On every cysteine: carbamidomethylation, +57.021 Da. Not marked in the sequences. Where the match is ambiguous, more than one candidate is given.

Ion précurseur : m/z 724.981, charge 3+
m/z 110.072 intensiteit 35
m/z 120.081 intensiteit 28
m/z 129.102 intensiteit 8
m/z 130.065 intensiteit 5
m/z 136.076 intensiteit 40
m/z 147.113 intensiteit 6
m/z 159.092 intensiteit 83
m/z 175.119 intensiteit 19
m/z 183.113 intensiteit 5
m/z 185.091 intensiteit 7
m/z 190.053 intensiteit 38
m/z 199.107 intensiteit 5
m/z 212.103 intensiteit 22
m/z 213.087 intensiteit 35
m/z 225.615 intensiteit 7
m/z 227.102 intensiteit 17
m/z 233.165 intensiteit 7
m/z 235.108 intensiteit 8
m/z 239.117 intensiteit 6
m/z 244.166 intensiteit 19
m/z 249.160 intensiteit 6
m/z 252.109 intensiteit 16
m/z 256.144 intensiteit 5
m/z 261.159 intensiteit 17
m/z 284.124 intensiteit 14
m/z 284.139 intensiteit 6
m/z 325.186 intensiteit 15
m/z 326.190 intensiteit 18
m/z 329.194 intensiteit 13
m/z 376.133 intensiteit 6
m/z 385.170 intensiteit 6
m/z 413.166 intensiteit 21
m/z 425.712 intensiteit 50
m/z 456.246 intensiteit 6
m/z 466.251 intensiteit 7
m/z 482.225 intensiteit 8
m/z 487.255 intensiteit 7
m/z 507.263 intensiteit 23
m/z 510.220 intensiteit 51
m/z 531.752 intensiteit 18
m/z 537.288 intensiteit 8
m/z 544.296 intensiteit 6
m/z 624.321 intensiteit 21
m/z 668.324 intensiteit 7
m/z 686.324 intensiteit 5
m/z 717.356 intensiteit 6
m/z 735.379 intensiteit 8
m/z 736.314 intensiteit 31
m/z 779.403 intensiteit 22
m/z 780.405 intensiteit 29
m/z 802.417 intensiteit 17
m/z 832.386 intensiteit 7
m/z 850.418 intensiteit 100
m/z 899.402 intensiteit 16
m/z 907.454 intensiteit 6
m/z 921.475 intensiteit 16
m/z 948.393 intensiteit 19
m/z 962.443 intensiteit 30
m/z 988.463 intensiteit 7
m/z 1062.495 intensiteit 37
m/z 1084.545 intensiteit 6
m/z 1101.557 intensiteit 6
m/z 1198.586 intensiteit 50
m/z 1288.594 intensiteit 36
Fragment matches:
y1 +R	175.119
y3 +GP	329.194
y4 +H	466.251
y5 +A	537.288
y6 +S	624.321
y8 +PE	850.418
y8++	425.712
y10 +PD	1062.495
y10++	531.752
y12 +PE	1288.594
y17++	899.402
b1 +[Acetyl]-M[Oxidation]	190.053
b2 +W	376.133
int. PD-CO	185.091
int. EP-CO	199.107
int. PD	213.087
int. EP	227.102
int. WP-CO	256.144
int. PDA	284.124
int. WP	284.139
int. PESA	385.170
int. PDAE	413.166
int. PPDAE	510.220
Imm-H	110.072
Imm-W	159.092
First choice: [Acetyl]-M[Oxidation]WPPDAEPEPDPESAHGPR (confident)
Mods: acetylation on the N-terminus and oxidation on M1; Chemical formula: C94H133N25O33S; Intensity explained: 54%; Backbone bonds with an ion: 10 of 18; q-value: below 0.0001; Source protein: CKLF-like MARVEL transmembrane domain-containing protein 3 (Cmtm3, Q99LJ5); Taxon: Mus musculus

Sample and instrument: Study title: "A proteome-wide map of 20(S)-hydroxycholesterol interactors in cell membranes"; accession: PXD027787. The sample comes from Mus musculus. Sample conditions: strain: NIH3T3; material: cell lysate; extract: biotinylated 20(S)-hydroxycholesterol probe pulldown. Enzyme: trypsin. Dissociation method: HCD.